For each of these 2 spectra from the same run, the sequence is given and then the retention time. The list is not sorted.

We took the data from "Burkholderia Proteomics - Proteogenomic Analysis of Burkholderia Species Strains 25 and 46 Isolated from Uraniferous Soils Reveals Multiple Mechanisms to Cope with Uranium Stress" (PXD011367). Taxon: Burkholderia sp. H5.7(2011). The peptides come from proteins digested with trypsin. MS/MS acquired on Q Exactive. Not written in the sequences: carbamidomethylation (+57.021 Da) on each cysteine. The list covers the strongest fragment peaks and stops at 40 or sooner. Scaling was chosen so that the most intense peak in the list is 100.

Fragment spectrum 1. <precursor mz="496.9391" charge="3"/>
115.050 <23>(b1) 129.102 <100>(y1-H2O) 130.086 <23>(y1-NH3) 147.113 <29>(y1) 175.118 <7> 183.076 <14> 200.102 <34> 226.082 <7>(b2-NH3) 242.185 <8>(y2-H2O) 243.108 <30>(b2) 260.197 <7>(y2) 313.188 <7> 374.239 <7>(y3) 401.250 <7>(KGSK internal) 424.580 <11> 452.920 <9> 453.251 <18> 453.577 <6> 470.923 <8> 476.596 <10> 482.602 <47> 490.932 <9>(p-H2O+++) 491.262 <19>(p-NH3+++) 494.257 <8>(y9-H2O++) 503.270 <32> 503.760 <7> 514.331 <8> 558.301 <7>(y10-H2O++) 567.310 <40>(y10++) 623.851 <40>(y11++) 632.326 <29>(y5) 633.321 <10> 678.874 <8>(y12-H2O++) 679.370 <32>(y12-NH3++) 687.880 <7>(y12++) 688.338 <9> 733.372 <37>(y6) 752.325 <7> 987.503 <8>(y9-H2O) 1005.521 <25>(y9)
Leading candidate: [Carbamyl]-AQLKGSKTEENLK (prob. 85%)
tR = 22.7 min

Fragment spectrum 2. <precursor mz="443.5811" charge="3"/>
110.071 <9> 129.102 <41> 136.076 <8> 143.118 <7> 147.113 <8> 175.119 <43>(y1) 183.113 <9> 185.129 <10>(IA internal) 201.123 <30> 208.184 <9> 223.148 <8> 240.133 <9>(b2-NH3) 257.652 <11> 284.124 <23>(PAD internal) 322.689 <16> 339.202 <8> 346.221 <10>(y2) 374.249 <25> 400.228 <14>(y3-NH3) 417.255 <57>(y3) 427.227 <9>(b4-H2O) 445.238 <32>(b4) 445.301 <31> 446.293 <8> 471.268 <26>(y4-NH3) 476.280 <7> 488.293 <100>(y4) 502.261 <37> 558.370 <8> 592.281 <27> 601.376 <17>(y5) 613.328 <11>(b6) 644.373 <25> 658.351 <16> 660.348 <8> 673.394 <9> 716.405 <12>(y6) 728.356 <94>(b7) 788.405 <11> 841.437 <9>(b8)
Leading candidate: KQSTPADIAAK[Carbamyl]R (prob. 90%)
tR = 24.0 min